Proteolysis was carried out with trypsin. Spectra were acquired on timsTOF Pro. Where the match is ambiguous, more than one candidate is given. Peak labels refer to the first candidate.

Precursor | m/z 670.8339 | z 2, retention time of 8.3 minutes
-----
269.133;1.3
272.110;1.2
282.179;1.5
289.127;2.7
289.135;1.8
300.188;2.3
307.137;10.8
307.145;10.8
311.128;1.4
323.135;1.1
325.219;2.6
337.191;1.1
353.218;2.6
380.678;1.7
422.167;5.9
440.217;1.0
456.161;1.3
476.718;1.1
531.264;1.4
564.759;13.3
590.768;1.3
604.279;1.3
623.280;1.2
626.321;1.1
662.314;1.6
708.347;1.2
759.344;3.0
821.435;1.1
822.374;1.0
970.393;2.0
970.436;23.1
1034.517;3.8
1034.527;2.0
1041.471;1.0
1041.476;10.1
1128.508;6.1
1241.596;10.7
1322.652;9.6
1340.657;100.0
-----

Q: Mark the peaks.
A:
b3-H2O 282.18
y2-H2O 289.14
b3 300.19
y2 307.15
b4-H2O 353.22
y3 422.17
y8-H2O^2 476.72
y10^2 564.76
y5-H2O 604.28
precursor-NH3^2 662.31
y6 759.34
y8 970.44
b10 1034.53
y9 1041.48
y10 1128.51
y11 1241.60
precursor 1340.66

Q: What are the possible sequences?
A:
#1 VLSAPNHTVDC(cam)K, very strong

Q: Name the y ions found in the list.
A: y2, y3, y6, y8, y9, y10 and y11.

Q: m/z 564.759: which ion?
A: The annotation at m/z 564.759 is y10^2, which stands for the last 10 residues (SAPNHTVDCK), charge 2+.

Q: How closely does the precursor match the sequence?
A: The m/z calculates to 670.8350, so the error is -1.6 ppm.